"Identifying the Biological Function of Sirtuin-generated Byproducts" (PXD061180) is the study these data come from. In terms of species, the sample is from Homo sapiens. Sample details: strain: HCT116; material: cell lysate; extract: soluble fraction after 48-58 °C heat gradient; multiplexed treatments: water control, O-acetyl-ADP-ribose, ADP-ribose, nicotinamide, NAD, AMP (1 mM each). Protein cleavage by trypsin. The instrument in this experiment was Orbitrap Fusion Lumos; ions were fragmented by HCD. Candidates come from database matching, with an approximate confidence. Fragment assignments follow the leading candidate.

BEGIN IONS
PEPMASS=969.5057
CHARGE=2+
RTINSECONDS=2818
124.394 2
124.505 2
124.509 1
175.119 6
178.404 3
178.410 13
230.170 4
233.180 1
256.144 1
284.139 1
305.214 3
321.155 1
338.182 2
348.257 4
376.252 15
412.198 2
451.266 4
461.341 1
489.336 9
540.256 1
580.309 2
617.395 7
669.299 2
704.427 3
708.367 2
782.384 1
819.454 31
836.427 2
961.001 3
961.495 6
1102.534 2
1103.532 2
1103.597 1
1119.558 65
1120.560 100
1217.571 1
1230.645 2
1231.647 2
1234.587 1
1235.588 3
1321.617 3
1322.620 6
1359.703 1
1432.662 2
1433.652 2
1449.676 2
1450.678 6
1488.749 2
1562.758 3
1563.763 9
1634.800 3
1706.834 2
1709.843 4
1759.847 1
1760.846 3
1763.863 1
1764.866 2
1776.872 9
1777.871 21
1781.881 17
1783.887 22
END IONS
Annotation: y1 at 175.119 | y2 at 338.182 | y3 at 451.266 | y4 at 580.309 | y5 at 708.367 | y6 at 836.427 | y8 at 1119.558 | y9 at 1234.587 | y10 at 1321.617 | y11 at 1449.676 | y12 at 1562.758 | b1 at 376.252 | b2 at 489.336 | b3 at 617.395 | b4 at 704.427 | b5 at 819.454 | b8 at 1230.645 | y2-NH3 at 321.155 | y8-NH3 at 1102.534 | y11-NH3 at 1432.662 | a1 at 348.257 | a2 at 461.341 | precursor-NH3²⁺ at 961.001 | int(PWQ) at 412.198 | int(PWQQ) at 540.256 | int(PWQQE) at 669.299 | int(PWQQEL) at 782.384 | cleaved tag at 305.214 | precursor-NH3²⁺ isotope at 961.495 | y8-NH3 isotope at 1103.532 | b8 isotope at 1231.647
Peptide matches:
1. [TMTpro]-ALQSDPWQQELYR	0.99
Mass error: +0.0 ppm
Bonds covered: 11 of 12
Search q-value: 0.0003
Protein: Very long-chain specific acyl-CoA dehydrogenase, mitochondrial (ACADVL, P49748)
Protein positions: 620-632
Neutral mass: 1936.997 Da
Termini: one end was not made by the enzyme